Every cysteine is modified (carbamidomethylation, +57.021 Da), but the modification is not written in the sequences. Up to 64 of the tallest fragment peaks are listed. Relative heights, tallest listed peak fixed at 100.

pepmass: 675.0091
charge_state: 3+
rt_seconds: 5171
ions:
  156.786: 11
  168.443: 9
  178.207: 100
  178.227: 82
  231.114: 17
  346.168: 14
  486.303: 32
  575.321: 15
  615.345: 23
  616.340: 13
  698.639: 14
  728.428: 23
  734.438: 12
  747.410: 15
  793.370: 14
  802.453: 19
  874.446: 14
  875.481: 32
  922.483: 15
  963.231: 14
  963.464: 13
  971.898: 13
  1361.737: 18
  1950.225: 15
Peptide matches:
- QFPCEPFK[GG]FLEPTLR - 0.90
Chemical formula: C94H139N23O25S
Calculated mass: 2022.0033 Da
Precursor mass error: +1.1 ppm
Explained intensity: 17%
Bonds covered: 4 of 14
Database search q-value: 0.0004
Species: Homo sapiens
Order taken from the database: Q1-F2, P3-F9, P12-R15
Ions assigned: 486.303 -> y4, 615.345 -> y5, 728.428 -> y6, 874.446 -> y13++

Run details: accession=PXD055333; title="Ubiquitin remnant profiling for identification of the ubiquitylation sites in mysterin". This one is from Homo sapiens. Experimental condition: strain: HEK293T; material: cells; genotype: mysterin RING finger mutant (H4014N) overexpression; extract: K-ε-GG ubiquitin remnant peptide enrichment. The sample was digested using trypsin. Fragmentation was carried out by HCD, with Orbitrap Fusion Lumos as the instrument.